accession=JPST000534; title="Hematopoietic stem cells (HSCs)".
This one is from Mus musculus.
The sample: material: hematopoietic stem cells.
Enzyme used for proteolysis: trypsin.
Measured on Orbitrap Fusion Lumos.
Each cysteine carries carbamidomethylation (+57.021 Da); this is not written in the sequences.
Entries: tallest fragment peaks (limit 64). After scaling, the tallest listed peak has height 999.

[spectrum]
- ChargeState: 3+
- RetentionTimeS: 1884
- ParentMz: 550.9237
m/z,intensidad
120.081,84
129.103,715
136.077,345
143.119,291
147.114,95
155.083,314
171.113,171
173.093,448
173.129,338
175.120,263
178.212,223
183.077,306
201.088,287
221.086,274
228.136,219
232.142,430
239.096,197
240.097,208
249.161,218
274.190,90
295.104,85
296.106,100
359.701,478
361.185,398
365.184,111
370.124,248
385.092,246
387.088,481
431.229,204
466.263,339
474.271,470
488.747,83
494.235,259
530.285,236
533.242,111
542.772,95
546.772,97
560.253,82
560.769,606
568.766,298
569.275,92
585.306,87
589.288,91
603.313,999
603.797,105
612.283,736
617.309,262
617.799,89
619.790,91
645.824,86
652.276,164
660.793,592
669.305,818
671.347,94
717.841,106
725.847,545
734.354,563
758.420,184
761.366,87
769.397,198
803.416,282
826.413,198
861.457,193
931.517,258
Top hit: EALNSCNKMEIEGR 99%
PTMs: only the fixed ones | Molecular formula: C65H111N21O25S2 | Precursor error: -0.5 ppm | Share of listed intensity explained: 44% | From protein: Nucleolin (Ncl, P09405) | Residues: 539-552 | Protein's organism: Mus musculus | Precursor neutral mass: 1649.749 Da | Stretches of unproven order: N7-K8
Matched peaks:
  173.093 a2
  175.120 y1
  183.077 b2-H2O
  201.088 b2
  228.136 int LN
  232.142 y2
  361.185 y3
  474.271 y4
  488.747 y8^2+
  560.253 y9-NH3^2+
  568.766 y9^2+
  585.306 y5-H2O
  603.313 y5
  612.283 y10^2+
  660.793 y11-NH3^2+
  669.305 y11^2+
  725.847 y12^2+
  734.354 y6
  761.366 y13^2+